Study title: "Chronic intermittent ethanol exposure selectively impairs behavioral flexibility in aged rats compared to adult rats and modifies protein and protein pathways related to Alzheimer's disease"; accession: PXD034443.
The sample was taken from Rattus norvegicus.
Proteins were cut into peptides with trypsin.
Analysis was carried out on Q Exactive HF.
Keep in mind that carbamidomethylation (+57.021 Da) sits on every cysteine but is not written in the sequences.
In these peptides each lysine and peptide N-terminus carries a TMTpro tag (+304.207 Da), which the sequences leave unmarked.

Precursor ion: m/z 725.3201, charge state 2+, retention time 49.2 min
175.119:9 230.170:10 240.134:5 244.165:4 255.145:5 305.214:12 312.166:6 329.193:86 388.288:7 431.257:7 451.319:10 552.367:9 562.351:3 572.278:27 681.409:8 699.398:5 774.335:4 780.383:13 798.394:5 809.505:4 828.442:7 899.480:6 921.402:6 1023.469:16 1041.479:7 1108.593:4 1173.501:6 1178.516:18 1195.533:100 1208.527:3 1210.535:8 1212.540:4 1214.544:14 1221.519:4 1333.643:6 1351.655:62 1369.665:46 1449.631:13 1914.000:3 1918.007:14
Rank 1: GS(+79.97)FSDAGDGPR [99%]
Mods: phosphorylation on S2
Calculated mass: 1448.6258 Da
Precursor mass error: -0.1 ppm
Bond coverage: 5 of 10
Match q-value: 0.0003
Peak labels:
175.119 9 y1
230.170 10 unknown
240.134 5 unknown
244.165 4 unknown
255.145 5 y2-NH3
305.214 12 cleaved tag
312.166 6 y3-NH3
329.193 86 y3
388.288 7 unknown
431.257 7 b2-H3PO4
451.319 10 unknown
552.367 9 unknown
562.351 3 unknown
572.278 27 y6
681.409 8 unknown
699.398 5 unknown
774.335 4 y8
780.383 13 b5-H3PO4
798.394 5 unknown
809.505 4 unknown
828.442 7 unknown
899.480 6 unknown
921.402 6 y9
1023.469 16 b8-H3PO4
1041.479 7 unknown
1108.593 4 unknown
1173.501 6 unknown
1178.516 18 unknown
1195.533 100 unknown
1208.527 3 unknown
1210.535 8 unknown
1212.540 4 unknown
1214.544 14 unknown
1221.519 4 unknown
1333.643 6 unknown
1351.655 62 unknown
1369.665 46 unknown
1449.631 13 prec
1914.000 3 unknown
1918.007 14 unknown